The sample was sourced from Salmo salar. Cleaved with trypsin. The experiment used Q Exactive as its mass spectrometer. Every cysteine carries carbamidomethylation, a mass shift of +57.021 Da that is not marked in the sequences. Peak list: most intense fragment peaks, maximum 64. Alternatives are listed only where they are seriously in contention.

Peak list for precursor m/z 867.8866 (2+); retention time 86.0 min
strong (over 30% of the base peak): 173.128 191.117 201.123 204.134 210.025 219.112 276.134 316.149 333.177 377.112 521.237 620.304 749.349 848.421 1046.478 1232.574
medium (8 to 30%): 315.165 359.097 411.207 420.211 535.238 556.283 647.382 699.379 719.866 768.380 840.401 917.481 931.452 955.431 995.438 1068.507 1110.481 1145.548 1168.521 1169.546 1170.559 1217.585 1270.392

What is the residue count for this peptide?
16 residues in total.

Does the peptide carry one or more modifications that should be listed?
The answer is yes: oxidation on M8.

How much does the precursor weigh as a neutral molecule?
Neutral mass = 2 × (m/z − 1.00728) = 1733.759 Da.

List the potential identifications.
{"AFGYSVDM[Oxidation]VEVGMEGK": "99%"}

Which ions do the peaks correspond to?
204.134: y2, 333.177: y3, 521.237: y5, 620.304: y6, 749.349: y7, 848.421: y8, 1110.481: y10, 219.112: b2, 276.134: b3, 315.165: y3-H2O, 316.149: y3-NH3, 931.452: y9-CH4SO, 1046.478: y10-CH4SO, 1145.548: y11-CH4SO, 1232.574: y12-CH4SO, 191.117: a2